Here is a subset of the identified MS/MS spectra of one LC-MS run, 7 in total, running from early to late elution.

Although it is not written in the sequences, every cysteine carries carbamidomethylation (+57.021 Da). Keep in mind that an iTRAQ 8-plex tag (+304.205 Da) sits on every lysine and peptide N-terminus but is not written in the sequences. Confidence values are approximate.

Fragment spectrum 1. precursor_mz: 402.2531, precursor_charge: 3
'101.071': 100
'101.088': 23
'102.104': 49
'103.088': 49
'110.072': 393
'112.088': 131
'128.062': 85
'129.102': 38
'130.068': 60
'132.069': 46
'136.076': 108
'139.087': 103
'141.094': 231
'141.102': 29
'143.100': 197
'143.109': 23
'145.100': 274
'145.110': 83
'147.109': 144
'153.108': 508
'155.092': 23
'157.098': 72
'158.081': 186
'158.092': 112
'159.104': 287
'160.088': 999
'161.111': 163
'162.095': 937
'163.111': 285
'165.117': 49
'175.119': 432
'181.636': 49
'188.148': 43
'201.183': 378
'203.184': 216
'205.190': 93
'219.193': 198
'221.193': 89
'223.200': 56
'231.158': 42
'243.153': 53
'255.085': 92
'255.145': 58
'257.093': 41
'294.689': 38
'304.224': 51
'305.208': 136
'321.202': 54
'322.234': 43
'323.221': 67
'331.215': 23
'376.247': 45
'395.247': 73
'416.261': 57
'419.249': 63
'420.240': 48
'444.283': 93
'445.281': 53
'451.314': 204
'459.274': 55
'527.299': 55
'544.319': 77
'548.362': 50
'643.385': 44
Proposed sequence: RTVQQLR (confidence 0.90)
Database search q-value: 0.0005 | Measured neutral mass: 1203.737 Da | Stretches of unproven order: none
Marked peaks:
- y1, 175.119
- y3, 416.261
- y4, 544.319
- y5, 643.385
- b1++, 231.158
- b3++, 331.215
- b4++, 395.247
- b5++, 459.274
- y1-NH3, 158.092
- y4-NH3, 527.299
- Imm-Q, 101.071
- Imm-R-NH3, 112.088

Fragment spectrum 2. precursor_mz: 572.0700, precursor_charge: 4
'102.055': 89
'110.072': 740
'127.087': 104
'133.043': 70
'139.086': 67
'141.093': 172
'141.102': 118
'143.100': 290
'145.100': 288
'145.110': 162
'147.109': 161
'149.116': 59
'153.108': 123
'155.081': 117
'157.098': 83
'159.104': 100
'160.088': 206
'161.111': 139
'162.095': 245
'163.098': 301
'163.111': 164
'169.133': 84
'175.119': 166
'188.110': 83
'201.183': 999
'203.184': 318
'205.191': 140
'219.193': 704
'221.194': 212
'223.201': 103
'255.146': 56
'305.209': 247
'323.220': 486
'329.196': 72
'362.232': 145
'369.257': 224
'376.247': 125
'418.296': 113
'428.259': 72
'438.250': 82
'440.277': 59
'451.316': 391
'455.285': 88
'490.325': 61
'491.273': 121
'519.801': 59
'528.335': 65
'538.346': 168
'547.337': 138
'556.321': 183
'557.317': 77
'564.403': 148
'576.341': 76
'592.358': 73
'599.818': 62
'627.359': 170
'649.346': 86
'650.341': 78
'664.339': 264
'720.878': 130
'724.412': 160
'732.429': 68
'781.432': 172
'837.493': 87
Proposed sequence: KGDECELLGHSK (confidence 0.99)
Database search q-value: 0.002 | Organism: Homo sapiens | Measured neutral mass: 2284.251 Da | Stretches of unproven order: G2-D3, G9-H10
Marked peaks:
- y1, 451.316
- y2, 538.346
- y4, 732.429
- b1++, 369.257
- b3++, 455.285
- b4++, 519.801
- b5++, 599.818
- b6++, 664.339
- b7++, 720.878
- y3-H2O++, 329.196
- Imm-E, 102.055
- Imm-H, 110.072
- Imm-C(cam), 133.043
- whole tag, 305.209

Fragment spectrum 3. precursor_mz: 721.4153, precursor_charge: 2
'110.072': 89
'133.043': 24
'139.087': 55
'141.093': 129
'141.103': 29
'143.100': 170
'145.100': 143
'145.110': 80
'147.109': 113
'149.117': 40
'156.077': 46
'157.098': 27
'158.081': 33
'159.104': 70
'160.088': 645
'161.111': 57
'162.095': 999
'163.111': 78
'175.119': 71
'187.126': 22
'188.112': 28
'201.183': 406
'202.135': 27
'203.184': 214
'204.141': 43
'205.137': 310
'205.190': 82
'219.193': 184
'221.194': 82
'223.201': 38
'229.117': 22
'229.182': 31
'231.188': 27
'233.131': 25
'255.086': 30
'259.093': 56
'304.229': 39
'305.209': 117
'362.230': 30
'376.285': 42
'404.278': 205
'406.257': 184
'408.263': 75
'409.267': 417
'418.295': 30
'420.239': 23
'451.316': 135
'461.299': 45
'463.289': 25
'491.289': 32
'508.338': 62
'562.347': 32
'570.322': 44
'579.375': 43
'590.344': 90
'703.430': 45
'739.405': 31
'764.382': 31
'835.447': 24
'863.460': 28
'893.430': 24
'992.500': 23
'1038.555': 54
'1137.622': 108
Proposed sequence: VGELCAGK (confidence 0.90)
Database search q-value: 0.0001 | Organism: Homo sapiens | Measured neutral mass: 1440.816 Da | Stretches of unproven order: none
Marked peaks:
- y1, 451.316
- y2, 508.338
- y3, 579.375
- y4, 739.405
- y7, 1038.555
- b1, 404.278
- b2, 461.299
- b3, 590.344
- b4, 703.430
- b5, 863.460
- a1, 376.285
- a3, 562.347
- Imm-C(cam), 133.043

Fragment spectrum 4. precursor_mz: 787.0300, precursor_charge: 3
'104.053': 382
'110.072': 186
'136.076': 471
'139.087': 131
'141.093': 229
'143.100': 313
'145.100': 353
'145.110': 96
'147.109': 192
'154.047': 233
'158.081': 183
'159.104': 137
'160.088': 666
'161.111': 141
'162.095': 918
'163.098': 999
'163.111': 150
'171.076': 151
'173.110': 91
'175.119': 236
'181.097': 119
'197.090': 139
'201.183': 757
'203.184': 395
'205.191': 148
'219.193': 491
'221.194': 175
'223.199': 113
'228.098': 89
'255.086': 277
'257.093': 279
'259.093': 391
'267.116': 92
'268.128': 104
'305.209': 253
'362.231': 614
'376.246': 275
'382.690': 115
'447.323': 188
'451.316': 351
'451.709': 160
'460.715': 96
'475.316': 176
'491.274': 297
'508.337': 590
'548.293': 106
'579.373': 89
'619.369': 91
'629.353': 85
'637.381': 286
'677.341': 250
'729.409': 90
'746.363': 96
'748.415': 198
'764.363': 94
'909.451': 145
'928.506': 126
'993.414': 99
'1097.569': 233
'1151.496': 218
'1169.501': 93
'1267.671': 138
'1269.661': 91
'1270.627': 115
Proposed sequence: ADGESCSASMMYQEGK (confidence 0.99)
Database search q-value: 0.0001 | Organism: Homo sapiens | Measured neutral mass: 2358.068 Da | Stretches of unproven order: C6-S9, Y12-Q13
Marked peaks:
- y1, 451.316
- y2, 508.337
- y3, 637.381
- y5, 928.506
- b1, 376.246
- b2, 491.274
- b3, 548.293
- b4, 677.341
- b5, 764.363
- b9, 1169.501
- y3-H2O, 619.369
- y4-NH3, 748.415
- b5-H2O, 746.363
- b7-H2O, 993.414
- b9-H2O, 1151.496
- Imm-M, 104.053
- Imm-Y, 136.076
- whole tag, 305.209

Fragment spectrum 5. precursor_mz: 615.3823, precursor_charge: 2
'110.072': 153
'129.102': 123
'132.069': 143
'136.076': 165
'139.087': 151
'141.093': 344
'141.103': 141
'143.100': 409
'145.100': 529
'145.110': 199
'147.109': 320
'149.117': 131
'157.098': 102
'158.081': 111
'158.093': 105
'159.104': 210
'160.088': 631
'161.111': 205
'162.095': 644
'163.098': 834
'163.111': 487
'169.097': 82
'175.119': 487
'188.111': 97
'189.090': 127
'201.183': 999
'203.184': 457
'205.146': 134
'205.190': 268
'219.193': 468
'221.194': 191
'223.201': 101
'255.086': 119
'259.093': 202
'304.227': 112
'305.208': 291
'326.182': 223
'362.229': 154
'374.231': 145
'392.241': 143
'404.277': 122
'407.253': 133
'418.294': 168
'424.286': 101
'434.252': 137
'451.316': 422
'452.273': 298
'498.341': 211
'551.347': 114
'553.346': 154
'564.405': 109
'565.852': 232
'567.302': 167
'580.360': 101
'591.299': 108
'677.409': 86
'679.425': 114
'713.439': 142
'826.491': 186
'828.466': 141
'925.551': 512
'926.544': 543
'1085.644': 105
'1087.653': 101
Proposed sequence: SATLPLPAR (confidence 0.90)
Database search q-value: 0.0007 | Organism: Homo sapiens | Measured neutral mass: 1228.750 Da | Stretches of unproven order: A2-L4, P5-A8
Marked peaks:
- y1, 175.119
- y5, 553.346
- b1, 392.241
- b4, 677.409
- y1-NH3, 158.093
- y3-NH3, 326.182

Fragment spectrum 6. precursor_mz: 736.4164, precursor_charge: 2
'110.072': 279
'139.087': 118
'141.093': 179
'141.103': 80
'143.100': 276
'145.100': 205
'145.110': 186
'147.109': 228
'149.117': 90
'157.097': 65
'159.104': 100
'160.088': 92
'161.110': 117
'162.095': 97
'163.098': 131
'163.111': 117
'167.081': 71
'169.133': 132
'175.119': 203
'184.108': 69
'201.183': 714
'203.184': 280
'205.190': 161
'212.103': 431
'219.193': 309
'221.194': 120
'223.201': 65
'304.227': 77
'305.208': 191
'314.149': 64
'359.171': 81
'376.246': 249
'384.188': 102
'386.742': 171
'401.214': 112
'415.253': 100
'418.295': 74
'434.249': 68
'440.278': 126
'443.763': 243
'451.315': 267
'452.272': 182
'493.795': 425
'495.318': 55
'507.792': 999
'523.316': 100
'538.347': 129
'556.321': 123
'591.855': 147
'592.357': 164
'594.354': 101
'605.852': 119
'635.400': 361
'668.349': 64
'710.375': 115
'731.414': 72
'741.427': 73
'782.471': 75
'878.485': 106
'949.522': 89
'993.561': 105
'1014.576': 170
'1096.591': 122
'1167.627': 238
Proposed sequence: AFAHLQVPER (confidence 0.99)
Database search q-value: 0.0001 | Organism: Homo sapiens | Measured neutral mass: 1470.818 Da | Stretches of unproven order: L5-V7, P8-E9
Marked peaks:
- y1, 175.119
- y3, 401.214
- y6, 741.427
- y7, 878.485
- y8, 949.522
- y9, 1096.591
- b1, 376.246
- b2, 523.316
- b3, 594.354
- b4, 731.414
- y3-NH3, 384.188
- a2, 495.318
- Imm-H, 110.072

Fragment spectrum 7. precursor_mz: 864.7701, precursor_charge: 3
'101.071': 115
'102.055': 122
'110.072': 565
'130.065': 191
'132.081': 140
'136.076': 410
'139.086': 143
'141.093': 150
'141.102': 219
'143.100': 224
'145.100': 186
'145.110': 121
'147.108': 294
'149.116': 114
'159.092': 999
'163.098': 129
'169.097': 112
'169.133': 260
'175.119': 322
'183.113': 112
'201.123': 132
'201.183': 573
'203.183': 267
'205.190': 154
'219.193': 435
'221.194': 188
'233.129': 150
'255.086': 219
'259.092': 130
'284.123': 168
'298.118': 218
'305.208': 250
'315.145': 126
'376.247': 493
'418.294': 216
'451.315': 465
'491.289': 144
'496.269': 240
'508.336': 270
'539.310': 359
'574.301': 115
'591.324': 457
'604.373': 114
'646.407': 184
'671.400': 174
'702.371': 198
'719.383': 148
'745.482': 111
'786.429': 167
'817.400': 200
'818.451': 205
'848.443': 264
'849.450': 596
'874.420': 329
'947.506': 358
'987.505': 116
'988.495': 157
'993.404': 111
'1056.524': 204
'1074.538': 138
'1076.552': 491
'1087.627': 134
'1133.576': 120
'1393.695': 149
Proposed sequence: WLEDVEWQVTSEDYGK (confidence 0.99)
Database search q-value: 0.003 | Organism: Homo sapiens | Measured neutral mass: 2591.288 Da | Stretches of unproven order: E3-D4, W7-E12
Marked peaks:
- y1, 451.315
- y2, 508.336
- y3, 671.400
- y4, 786.429
- b1, 491.289
- b2, 604.373
- b4, 848.443
- b5, 947.506
- b6, 1076.552
- Imm-Q, 101.071
- Imm-E, 102.055
- Imm-Y, 136.076
- Imm-W, 159.092
- whole tag, 305.208

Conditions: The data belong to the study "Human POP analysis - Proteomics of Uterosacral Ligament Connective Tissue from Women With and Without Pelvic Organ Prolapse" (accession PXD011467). Organism: Homo sapiens. The protein sample was treated with trypsin for digestion. Acquisition was done on Q Exactive.